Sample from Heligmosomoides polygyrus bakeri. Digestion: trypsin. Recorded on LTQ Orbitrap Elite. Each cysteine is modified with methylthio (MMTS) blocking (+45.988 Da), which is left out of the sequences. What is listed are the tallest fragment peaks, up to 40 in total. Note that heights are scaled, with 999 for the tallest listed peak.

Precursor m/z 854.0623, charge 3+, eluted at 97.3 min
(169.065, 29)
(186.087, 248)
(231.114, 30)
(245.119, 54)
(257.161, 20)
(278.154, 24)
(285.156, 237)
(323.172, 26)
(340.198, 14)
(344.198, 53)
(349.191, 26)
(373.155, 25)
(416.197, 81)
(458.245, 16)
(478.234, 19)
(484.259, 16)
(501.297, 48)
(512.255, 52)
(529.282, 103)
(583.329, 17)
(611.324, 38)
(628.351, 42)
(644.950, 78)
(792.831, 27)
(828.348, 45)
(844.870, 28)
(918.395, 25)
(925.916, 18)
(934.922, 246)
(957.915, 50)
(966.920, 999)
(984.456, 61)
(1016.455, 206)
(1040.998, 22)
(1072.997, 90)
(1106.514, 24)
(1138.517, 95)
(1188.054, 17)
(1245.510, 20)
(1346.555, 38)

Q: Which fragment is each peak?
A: b2+ 186.087; a3+ 257.161; y2+ 278.154; b3+ 285.156; int. VML 344.198; y3+ 349.191; int. PM[Oxidation]GA 373.155; b4+ 416.197; int. NVML 458.245; y4+ 478.234; b5-NH3+ 512.255; b5+ 529.282; b6-NH3+ 611.324; b6+ 628.351; y16++ 844.870; y17++ 918.395; y18-CH4SO++ 934.922; y18-H2O++ 957.915; y18++ 966.920; y19-CH4SO++ 984.456; y19++ 1016.455; y20-CH4SO++ 1040.998; y20++ 1072.997; y21-CH4SO++ 1106.514; y21++ 1138.517; y22++ 1188.054; y11+ 1245.510; y12+ 1346.555

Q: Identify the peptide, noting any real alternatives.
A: ANVMLVPM[Oxidation]GATITHDDEAAEEAMK
Chance of being right: 99%